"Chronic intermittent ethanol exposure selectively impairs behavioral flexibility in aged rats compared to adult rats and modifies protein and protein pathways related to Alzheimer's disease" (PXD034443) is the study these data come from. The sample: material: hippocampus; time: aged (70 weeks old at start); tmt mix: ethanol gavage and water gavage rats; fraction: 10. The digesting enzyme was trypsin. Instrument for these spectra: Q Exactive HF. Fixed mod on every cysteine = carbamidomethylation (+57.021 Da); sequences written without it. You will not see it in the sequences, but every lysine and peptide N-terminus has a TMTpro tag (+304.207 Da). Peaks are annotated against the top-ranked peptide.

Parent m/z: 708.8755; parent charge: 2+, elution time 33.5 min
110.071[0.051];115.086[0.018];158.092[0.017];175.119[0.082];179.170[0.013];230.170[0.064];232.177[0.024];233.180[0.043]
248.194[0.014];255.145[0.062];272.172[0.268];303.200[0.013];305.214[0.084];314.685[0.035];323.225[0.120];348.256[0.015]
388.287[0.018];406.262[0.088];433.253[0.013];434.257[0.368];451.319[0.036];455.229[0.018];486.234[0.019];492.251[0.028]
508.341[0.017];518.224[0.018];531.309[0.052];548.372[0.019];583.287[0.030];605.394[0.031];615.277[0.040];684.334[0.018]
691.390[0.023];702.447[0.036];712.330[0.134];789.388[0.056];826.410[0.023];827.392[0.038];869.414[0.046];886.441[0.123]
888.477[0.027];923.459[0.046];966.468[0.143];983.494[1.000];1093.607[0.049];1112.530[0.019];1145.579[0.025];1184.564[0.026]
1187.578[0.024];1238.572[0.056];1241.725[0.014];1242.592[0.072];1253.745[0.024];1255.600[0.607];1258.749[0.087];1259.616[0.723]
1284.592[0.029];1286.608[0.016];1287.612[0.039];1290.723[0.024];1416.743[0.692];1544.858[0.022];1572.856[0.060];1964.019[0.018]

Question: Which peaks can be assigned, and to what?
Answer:
983.494	y8
1416.743	precursor
434.257	b1
272.172	y2
966.468	y8-NH3
712.330	int(PPPYQE)
886.441	y7
406.262	a1
305.214	whole tag
175.119	y1
255.145	y2-NH3
789.388	y6
531.309	b2
869.414	y7-NH3
615.277	int(PPYQE)
583.287	int(PPPYQ)
492.251	y8^2
888.477	b5
1145.579	b7
486.234	int(PPYQ)
518.224	int(PYQE)
455.229	int(PPPY)
158.092	y1-NH3

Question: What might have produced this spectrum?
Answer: EPPPYQEPR
Certainty: firm
Alternatives: -

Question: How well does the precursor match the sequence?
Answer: With a calculated m/z of 708.8758, the error comes to -0.4 ppm.

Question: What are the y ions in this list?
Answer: y1, y2, y6, y7 and y8.